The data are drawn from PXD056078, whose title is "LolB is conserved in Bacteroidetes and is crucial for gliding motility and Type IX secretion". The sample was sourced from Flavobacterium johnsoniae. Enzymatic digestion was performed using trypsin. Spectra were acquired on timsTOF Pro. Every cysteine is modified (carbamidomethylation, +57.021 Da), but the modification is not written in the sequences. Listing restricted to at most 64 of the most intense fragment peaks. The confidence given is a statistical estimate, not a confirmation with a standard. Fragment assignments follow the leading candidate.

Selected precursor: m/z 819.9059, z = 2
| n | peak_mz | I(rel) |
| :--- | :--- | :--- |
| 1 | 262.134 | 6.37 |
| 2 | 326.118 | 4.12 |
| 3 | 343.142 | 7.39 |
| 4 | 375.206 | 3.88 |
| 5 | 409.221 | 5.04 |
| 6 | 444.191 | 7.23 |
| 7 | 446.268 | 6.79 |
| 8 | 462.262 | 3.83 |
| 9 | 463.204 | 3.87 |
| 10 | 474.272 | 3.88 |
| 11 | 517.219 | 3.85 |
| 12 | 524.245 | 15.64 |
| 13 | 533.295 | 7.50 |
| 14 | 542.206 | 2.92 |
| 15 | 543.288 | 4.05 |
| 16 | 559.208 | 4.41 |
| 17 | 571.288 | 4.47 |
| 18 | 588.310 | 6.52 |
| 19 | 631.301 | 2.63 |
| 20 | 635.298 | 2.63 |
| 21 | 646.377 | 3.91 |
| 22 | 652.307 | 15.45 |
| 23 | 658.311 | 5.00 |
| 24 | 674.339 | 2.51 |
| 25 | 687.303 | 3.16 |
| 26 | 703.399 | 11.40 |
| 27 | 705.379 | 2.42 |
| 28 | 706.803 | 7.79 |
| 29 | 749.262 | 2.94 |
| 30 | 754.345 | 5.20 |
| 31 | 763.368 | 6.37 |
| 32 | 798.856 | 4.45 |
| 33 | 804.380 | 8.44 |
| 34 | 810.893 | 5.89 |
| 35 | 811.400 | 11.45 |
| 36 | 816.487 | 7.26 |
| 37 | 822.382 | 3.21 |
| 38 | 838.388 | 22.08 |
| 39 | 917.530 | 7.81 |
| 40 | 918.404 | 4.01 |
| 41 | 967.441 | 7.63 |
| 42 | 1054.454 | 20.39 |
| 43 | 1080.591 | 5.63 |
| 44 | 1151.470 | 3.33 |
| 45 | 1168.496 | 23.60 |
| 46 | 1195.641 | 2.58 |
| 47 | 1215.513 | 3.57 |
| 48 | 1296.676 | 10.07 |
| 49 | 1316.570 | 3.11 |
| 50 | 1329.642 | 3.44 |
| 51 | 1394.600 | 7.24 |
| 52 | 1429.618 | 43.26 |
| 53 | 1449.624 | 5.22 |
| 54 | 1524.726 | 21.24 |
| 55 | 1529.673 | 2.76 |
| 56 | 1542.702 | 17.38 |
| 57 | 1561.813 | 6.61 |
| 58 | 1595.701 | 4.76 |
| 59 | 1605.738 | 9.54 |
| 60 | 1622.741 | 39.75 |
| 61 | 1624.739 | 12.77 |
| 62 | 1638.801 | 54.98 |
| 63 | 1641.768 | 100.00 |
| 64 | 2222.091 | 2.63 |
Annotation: {"precursor": 1638.801, "precursor-NH3²⁺": 811.400, "y7": 703.399, "y12": 1296.676, "y9": 917.530, "y5": 533.295, "b3": 343.142, "y8": 816.487, "b4": 444.191, "precursor-H2O²⁺": 810.893, "y10": 1080.591, "b5": 559.208, "b3-NH3": 326.118, "b8-H2O": 918.404, "y6": 646.377, "y4": 462.262, "y11": 1195.641}
Top candidate: NPMTDYTIGIASIDK (0.99)
PTMs: none; Theoretical neutral mass: 1637.7971 Da; Precursor mass error: +0.1 ppm; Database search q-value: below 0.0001; Protein: L-Ala-D/L-amino acid epimerase (Fjoh_2168, A5FHW9); Location: 124-138